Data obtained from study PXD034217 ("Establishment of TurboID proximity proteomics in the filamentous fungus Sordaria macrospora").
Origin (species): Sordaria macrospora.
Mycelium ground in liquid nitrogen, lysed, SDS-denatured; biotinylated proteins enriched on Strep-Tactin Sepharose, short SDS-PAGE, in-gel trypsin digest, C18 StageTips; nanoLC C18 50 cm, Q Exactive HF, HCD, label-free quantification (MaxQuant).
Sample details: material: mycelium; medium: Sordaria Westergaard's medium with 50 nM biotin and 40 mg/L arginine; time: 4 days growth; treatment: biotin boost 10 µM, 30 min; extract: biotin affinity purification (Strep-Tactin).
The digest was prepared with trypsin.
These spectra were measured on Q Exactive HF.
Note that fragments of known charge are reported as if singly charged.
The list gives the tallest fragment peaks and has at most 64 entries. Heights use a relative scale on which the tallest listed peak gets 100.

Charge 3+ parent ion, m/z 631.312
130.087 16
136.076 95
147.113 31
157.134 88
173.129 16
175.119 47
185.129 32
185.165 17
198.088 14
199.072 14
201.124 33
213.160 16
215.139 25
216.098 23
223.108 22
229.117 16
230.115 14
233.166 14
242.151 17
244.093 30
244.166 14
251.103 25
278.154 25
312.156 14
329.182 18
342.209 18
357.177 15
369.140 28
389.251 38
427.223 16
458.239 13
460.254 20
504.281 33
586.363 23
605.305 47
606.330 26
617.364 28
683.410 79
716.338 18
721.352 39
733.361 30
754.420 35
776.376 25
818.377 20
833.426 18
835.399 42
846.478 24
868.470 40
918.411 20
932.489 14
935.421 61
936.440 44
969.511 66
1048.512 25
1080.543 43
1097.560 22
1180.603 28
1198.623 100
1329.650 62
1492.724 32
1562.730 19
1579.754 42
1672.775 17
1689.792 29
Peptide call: ALQSYMTQTNHIDLTR (prob. 99%)
Cleavages seen: 13 of 15
Protein match: Ankyrin repeat protein (SMACR_04900, A0A8S8ZRJ0)
Protein positions: 262-277
Species: Sordaria macrospora
Residues whose order the peaks leave open: A1-L2, L14-T15
Labelled peaks: Y immonium (136.076); a2 (157.134); y1 (175.119); b2 (185.129); internal QS-H2O (198.088); internal ID-CO (201.124); internal LT (215.139); internal QS (216.098); internal SY-CO (223.108); internal ID (229.117); internal TQ (230.115); internal LQ (242.151); internal SY (251.103); internal LQS (329.182); y3 (389.251); y4 (504.281); y5 (617.364); y6 (754.420); y7 (868.470); y8 (969.511); y9-NH3 (1080.543); y9 (1097.560); y10-H2O (1180.603); y10 (1198.623); y11 (1329.650); y12 (1492.724); y13-NH3 (1562.730); y13 (1579.754); y14-H2O (1689.792)